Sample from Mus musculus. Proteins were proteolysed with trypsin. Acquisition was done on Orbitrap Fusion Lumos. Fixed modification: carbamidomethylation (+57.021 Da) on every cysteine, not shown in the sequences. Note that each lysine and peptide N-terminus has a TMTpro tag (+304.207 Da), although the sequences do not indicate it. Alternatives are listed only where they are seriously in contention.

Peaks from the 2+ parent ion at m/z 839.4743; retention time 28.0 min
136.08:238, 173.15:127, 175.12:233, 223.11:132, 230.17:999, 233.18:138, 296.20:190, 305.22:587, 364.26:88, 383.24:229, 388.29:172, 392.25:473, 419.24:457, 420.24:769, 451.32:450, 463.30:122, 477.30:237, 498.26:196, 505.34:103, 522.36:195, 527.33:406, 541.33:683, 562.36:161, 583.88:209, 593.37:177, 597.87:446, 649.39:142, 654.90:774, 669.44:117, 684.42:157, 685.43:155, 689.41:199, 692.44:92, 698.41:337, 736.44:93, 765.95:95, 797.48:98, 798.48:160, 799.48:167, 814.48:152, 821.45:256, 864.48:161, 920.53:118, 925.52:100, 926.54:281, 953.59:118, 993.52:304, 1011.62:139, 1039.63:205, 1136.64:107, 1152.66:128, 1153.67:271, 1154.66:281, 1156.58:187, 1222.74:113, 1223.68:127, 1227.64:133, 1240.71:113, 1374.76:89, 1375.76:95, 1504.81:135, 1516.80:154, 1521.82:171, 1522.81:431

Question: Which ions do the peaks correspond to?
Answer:
451.32 y1 +K
522.36 y2 +A
685.43 y3 +Y
814.48 y4 +E
392.25 b1 +S
505.34 b2 +L
562.36 b3 +G
649.39 b4 +S
864.48 b6 +SQ
993.52 b7 +E
1156.58 b8 +Y
1227.64 b9 +A
364.26 a1
136.08 imm. Y
305.22 tag ion

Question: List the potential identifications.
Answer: SLGSSQEYAK
Confidence: 99%
Next best: none in contention

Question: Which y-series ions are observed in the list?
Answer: y1, y2, y3 and y4.